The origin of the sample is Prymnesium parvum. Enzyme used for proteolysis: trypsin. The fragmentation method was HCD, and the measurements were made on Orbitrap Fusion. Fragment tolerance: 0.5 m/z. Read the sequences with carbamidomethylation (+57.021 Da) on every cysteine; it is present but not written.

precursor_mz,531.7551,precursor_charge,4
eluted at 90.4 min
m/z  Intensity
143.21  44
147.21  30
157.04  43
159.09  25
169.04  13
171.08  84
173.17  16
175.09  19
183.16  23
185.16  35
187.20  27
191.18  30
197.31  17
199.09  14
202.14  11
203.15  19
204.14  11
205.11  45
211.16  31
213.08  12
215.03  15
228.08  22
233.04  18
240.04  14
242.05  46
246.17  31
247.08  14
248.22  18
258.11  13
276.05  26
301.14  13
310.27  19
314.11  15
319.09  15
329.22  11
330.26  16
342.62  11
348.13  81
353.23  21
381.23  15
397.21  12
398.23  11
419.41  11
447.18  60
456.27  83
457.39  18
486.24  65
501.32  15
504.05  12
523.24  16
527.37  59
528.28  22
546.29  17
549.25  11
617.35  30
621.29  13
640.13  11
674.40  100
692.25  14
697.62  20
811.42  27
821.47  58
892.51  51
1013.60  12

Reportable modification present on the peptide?
None to report.

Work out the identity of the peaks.
147.21 y1, 246.17 y2, 456.27 y4, 527.37 y5, 811.42 y8, 1013.60 y10, 233.04 b2, 348.13 b3, 447.18 b4, 546.29 b5, 215.03 b2-18, 205.11 a2, 457.39 y4 13C

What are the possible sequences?
TMDVVSCASCTTNGLAPLVK
Certainty: almost certain

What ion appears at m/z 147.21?
Peak m/z 147.21 -> y1: the last residue (K), charge 1+.